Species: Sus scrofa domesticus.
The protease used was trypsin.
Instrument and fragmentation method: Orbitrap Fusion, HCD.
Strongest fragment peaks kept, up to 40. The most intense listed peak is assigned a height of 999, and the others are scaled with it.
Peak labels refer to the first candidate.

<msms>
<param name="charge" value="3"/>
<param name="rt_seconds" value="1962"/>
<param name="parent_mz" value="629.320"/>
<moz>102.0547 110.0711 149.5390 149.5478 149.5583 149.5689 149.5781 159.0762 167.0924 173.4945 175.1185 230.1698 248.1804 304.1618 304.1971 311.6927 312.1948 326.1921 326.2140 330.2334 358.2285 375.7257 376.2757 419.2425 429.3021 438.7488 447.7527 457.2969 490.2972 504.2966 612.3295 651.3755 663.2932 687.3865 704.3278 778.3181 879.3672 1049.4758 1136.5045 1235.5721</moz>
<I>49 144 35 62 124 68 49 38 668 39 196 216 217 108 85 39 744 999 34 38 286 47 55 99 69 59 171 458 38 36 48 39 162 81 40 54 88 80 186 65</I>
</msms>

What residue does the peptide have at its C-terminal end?
R = arginine.

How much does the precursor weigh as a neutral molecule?
1884.938 Da [(m/z − 1.00728) × 3].

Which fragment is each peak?
175.1185: y1 +R, 304.1618: y2 +E, 663.2932: y5 +TEE, 778.3181: y6 +D, 879.3672: y7 +T, 1049.4758: y9 +GI, 1136.5045: y10 +S, 1235.5721: y11 +V, 358.2285: b1 +[TMT6plex]-Q, 457.2969: b2 +V, 651.3755: b3 +H[Carbamidomethyl], 326.1921: b3++, 375.7257: b4++ +V, 419.2425: b5++ +S, 447.7527: b6++ +G, 504.2966: b7++ +I, 612.3295: b9++ +TD, 438.7488: b6-H2O++, 330.2334: a1, 429.3021: a2, 102.0547: immonium E, 110.0711: immonium H, 230.1698: whole tag

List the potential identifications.
1. [TMT6plex]-QVH[Carbamidomethyl]VSGITDTEEER (fairly high, 90%)